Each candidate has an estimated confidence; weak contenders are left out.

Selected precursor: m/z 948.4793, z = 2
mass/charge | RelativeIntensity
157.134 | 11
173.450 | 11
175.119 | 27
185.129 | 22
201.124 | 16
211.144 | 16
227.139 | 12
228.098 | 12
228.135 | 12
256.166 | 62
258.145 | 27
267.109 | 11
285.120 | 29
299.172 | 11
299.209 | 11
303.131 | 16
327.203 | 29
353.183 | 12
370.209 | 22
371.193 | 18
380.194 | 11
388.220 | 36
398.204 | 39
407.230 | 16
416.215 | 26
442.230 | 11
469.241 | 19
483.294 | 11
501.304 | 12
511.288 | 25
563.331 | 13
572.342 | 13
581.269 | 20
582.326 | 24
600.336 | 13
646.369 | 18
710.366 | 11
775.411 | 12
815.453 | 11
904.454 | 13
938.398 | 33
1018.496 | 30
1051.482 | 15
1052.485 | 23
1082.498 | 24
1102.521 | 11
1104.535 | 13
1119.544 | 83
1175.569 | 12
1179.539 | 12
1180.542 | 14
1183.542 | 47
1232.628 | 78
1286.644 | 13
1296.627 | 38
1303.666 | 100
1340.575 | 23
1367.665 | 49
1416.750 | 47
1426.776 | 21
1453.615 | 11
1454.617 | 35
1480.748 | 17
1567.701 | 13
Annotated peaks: y3+ = 407.23; y4+ = 563.33; y5+ = 710.37; y8+ = 1082.50; y9+ = 1183.54; y10+ = 1296.63; y11+ = 1367.67; y12+ = 1480.75; b4+ = 303.13; b5+ = 416.22; b7+ = 600.34; y5-CH4SO+ = 646.37; y6-CH4SO+ = 775.41; y7-CH4SO+ = 904.45; y8-CH4SO+ = 1018.50; y9-CH4SO+ = 1119.54; y10-CH4SO+ = 1232.63; y11-CH4SO+ = 1303.67; y12-CH4SO+ = 1416.75; b3-H2O+ = 228.10; b4-H2O+ = 285.12; b5-H2O+ = 398.20; b6-H2O+ = 511.29; b7-H2O+ = 582.33; a5+ = 388.22; a7+ = 572.34; SGL internal = 258.15
Suggested sequence: GTSGLLALTNEEM[+15.9949]RPYK (99%)
Modified residues: oxidation on M13
Elemental formula: C81H134N22O28S
Calculated mass: 1894.9459 Da
Precursor error: -1.0 ppm
Explained intensity: 57%
Backbone bonds with an ion: 9 of 16
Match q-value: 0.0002
Source protein: Ion-translocating oxidoreductase complex subunit C (rnfC, D5RF80)
Location: 350-366
Organism: Fusobacterium nucleatum
Precursor neutral mass: 1894.944 Da
Order not shown by the fragments: G1-G4, N10-E12, P15-K17
Likely co-fragmented peptide: AALALNC[+57.0215]QINNESGFDR (2+), giving y1+ = 175.12; b3+ = 256.17; b4+ = 327.20; y5+ = 581.27; y8+ = 938.40; y9+ = 1051.48; y10+ = 1179.54; y12+ = 1453.62

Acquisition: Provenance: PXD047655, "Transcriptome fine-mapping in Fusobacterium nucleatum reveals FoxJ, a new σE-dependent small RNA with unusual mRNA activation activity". Sample origin: Fusobacterium nucleatum subsp. nucleatum ATCC 23726. Experimental condition: strain: ATCC 23726; material: cells; genome: NZ_CP028109.1. Digestion was done with trypsin. Fragmentation: HCD; instrument: Orbitrap Fusion.